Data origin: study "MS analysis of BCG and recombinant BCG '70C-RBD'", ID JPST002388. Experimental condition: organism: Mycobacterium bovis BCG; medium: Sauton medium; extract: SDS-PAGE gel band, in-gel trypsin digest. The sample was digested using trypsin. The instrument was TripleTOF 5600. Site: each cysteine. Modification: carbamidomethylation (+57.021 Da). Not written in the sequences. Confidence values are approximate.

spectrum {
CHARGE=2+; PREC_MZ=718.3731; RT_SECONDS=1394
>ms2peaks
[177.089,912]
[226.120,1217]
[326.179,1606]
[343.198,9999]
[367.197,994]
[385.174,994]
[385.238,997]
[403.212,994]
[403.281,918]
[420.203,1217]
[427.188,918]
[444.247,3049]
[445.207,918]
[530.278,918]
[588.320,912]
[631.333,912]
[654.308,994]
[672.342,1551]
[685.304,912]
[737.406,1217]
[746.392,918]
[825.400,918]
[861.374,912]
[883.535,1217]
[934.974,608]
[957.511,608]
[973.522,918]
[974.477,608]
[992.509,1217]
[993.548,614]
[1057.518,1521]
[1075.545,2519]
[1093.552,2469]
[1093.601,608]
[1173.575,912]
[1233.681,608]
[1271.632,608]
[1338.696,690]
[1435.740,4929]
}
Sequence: M[Oxidation]TTITSLDLTPQV (prob. 90%)
Elemental formula: C61H106N14O23S | Calculated monoisotopic mass: 1434.7276 Da | Intensity explained: 48% | Stretches of unproven order: M1-I4, T5-L9, P11-V13
Explained peaks: 343.198: y3; 444.247: y4; 973.522: y9; 992.509: b9; 1093.552: b10; 445.207: b4-H2O; 974.477: b9-H2O; 1075.545: b10-H2O; 1435.740: prec